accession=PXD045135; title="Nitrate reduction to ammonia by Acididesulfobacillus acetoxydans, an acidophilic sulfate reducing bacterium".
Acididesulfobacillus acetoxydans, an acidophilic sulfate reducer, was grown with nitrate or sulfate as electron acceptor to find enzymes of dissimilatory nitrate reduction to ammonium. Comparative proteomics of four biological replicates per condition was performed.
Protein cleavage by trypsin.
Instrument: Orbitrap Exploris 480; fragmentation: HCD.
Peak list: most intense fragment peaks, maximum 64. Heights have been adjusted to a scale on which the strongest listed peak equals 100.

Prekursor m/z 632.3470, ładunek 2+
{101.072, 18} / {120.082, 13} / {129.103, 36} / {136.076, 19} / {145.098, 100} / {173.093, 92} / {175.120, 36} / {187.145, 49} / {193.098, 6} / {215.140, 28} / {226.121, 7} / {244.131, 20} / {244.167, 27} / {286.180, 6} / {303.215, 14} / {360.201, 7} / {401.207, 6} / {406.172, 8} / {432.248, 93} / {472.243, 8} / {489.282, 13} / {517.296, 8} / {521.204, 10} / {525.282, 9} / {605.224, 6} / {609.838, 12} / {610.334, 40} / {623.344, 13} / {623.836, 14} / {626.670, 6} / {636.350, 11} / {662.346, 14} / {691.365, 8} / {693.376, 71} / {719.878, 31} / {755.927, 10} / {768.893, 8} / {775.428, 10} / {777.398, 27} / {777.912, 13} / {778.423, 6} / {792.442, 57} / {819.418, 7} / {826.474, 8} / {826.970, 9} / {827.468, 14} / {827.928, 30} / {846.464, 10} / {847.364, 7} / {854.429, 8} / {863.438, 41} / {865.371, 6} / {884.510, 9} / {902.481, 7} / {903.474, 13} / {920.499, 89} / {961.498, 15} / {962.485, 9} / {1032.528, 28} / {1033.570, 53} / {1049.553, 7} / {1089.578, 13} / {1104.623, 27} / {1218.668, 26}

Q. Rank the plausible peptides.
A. TLADAIYRGQR
Reliability: near certain
Other candidates: n/a

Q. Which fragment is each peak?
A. 432.248 y7++ | 187.145 a2 | 175.120 y1 | 1032.528 y9-NH3 | 215.140 b2 | 136.076 imm Y | 101.072 imm Q | 662.346 y5-NH3 | 623.836 precursor-NH3++ | 623.344 precursor-H2O++ | 1089.578 b10 | 775.428 y6-NH3 | 846.464 y7-NH3 | 525.282 y9++ | 472.243 b5 | 1049.553 y9 | 360.201 y3 | 286.180 b3 | 401.207 b4

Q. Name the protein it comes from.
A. Dihydropteroate synthase (DEACI_0549, A0A8S0Y1S9), residues 387 to 397.

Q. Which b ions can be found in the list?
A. b2, b3, b4, b5 and b10.

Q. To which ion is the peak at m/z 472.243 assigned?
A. The signal at m/z 472.243 is annotated b5: the first 5 residues (TLADA), charge 1+.

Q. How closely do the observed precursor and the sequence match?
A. The calculated m/z is 632.3438, so the error is +5.0 ppm.